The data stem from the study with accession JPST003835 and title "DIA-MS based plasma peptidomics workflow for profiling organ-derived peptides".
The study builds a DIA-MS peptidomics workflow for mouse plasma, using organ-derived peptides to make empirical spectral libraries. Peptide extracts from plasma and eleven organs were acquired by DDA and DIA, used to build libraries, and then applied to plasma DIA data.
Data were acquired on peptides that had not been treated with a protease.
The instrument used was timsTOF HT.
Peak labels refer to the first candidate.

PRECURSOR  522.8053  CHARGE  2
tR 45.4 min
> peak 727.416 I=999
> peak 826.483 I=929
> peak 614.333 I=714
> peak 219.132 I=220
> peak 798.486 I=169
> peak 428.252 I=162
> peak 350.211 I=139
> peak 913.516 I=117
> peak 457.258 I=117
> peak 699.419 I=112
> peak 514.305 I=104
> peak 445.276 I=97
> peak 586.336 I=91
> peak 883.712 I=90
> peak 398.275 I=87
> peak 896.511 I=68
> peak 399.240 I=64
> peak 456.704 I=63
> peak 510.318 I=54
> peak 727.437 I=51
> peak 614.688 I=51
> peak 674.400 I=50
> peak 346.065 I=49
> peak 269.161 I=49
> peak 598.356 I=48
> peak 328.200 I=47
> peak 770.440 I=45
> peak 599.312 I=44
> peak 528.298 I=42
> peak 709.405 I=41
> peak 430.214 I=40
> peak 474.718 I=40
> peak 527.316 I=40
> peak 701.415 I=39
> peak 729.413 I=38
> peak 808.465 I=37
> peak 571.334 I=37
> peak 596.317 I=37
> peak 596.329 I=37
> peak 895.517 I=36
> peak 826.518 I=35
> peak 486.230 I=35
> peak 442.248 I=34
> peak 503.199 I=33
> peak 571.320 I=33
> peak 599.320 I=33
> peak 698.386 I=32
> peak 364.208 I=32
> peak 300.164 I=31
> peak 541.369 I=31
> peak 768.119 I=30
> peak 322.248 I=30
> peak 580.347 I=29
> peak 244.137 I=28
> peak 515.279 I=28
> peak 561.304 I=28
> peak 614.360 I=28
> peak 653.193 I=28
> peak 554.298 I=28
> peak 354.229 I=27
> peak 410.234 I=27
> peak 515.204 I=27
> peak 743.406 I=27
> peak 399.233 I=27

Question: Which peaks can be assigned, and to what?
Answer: {"219.132": "y2", "364.208": "b6++", "399.240": "WLV internal", "410.234": "b4-H2O", "428.252": "b4", "457.258": "b8++", "514.305": "prec-NH3++", "586.336": "a5", "596.317": "b5-H2O", "614.333": "b5", "699.419": "a6", "709.405": "b6-H2O", "727.416": "b6", "798.486": "a7", "808.465": "b7-H2O", "826.483": "b7", "895.517": "b8-H2O", "913.516": "b8"}

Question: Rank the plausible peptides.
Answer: KGLEWLVSL
Probability correct: 95%
Could also be: none close

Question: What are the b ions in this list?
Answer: b4, b5, b6, b7 and b8.